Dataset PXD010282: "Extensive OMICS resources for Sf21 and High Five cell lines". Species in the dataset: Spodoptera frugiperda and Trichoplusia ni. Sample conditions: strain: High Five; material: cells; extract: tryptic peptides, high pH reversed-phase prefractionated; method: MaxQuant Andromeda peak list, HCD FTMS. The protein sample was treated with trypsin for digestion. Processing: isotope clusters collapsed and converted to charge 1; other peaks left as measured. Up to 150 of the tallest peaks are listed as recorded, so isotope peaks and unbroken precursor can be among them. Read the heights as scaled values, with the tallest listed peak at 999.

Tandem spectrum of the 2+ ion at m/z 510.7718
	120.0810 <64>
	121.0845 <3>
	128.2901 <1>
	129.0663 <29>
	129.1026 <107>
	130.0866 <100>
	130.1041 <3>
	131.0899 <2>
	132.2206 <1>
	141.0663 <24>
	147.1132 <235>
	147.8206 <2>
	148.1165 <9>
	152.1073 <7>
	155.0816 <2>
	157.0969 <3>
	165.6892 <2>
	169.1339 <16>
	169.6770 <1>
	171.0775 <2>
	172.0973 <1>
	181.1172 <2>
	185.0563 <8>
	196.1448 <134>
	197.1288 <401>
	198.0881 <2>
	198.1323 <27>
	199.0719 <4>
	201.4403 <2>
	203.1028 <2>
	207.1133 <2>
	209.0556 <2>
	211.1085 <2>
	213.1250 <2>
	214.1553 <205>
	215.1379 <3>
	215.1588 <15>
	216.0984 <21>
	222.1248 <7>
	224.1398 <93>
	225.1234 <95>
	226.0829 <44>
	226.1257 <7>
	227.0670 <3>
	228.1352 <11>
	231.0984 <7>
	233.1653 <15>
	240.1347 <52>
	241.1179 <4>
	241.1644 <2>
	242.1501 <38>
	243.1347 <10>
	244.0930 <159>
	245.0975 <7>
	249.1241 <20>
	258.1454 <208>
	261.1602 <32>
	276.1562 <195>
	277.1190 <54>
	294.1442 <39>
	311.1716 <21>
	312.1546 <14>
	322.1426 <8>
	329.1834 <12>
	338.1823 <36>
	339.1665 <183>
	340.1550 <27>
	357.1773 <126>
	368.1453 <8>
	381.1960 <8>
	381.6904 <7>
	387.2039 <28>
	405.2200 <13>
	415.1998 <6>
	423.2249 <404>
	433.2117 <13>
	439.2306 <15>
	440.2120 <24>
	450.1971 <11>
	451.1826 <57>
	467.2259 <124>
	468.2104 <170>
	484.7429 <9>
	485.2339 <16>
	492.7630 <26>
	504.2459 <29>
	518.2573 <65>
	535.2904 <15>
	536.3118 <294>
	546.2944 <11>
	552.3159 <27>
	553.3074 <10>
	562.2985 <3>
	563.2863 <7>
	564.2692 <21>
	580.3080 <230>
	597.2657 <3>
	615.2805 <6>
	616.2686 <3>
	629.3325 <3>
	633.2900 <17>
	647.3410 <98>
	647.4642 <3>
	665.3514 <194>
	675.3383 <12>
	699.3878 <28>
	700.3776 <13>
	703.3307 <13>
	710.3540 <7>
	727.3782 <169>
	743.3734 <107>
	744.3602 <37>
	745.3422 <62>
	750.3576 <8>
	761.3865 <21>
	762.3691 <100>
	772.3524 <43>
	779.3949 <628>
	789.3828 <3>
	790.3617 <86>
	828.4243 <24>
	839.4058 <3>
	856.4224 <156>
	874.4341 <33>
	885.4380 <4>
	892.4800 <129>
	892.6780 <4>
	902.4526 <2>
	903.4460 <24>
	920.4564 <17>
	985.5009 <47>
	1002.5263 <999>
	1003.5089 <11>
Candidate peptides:
  QLNELFEK | 99%
Modifications: none
Molecular formula: C46H73N11O15
Precursor error: +0.3 ppm
Explained intensity: 63%
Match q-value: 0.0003
Organism: Trichoplusia ni
Precursor neutral mass: 1019.529 Da
Identified fragments: 147.1132: y1, 276.1562: y2, 423.2249: y3, 536.3118: y4, 665.3514: y5, 779.3949: y6, 892.4800: y7, 242.1501: b2, 485.2339: b4, 874.4341: b7, 129.1026: y1-H2O, 130.0866: y1-NH3, 258.1454: y2-H2O, 647.3410: y5-H2O, 761.3865: y6-H2O, 762.3691: y6-NH3, 381.1960: y6-H2O++, 381.6904: y6-NH3++, 224.1398: b2-H2O, 225.1234: b2-NH3, 338.1823: b3-H2O, 339.1665: b3-NH3, 467.2259: b4-H2O, 468.2104: b4-NH3, 580.3080: b5-H2O, 727.3782: b6-H2O, 856.4224: b7-H2O, 214.1553: a2, 215.1379: int. EL-CO, 216.0984: int. NE-CO, 226.0829: int. NE-H2O, 228.1352: int. LN, 233.1653: int. LF-CO, 243.1347: int. EL, 244.0930: int. NE, 249.1241: int. FE-CO, 261.1602: int. LF, 277.1190: int. FE, 357.1773: int. LNE, 504.2459: int. NELF, 120.0810: imm F, 121.0845: imm F 13C, 130.1041: y1-H2O 13C, 131.0899: y1-NH3 13C, 148.1165: y1 13C, 215.1588: a2 13C, 226.1257: b2-NH3 13C, 245.0975: int. NE 13C